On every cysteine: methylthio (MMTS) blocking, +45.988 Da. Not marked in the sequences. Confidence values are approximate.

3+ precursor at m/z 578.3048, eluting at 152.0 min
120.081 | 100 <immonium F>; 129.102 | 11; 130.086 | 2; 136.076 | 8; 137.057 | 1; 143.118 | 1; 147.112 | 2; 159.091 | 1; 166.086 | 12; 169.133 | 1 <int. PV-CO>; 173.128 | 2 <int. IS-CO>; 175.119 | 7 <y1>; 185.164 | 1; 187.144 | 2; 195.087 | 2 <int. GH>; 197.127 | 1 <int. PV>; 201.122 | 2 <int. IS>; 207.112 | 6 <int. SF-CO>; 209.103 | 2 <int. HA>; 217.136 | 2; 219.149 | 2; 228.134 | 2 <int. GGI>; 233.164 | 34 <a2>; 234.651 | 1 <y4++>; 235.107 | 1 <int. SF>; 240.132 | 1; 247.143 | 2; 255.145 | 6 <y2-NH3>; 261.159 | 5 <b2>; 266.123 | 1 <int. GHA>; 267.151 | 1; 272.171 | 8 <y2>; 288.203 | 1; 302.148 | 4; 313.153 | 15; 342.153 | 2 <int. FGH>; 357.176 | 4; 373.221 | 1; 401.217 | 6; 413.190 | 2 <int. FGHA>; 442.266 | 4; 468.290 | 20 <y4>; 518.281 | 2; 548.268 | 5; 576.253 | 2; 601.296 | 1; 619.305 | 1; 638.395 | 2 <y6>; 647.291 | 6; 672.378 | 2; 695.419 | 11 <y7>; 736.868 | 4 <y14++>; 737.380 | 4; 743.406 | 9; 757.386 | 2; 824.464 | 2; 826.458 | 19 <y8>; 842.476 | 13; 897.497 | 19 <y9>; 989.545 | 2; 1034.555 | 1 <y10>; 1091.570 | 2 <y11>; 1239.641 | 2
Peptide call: FISFFGHAMGGIPVPR
ID confidence: 99%
Molecular formula: C83H121N21O18S | Precursor mass error: +0.4 ppm | Matched intensity: 66% | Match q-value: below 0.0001 | Protein: Glycerol-3-phosphate O-acyltransferase 2 (GPT2, P36148) | Protein positions: 122-137 | Neutral mass: 1731.893 Da | Residues whose order the peaks leave open: F1-I2, S3-F5, G11-I12, P13-V14

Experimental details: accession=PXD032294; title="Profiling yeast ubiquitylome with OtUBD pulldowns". The biological source of the sample is Saccharomyces cerevisiae. Conditions of this sample: material: whole cell lysate, affinity pulldown eluate; medium: YPD; time: mid-exponential phase. The peptides result from digestion with trypsin. Data were collected on Q Exactive.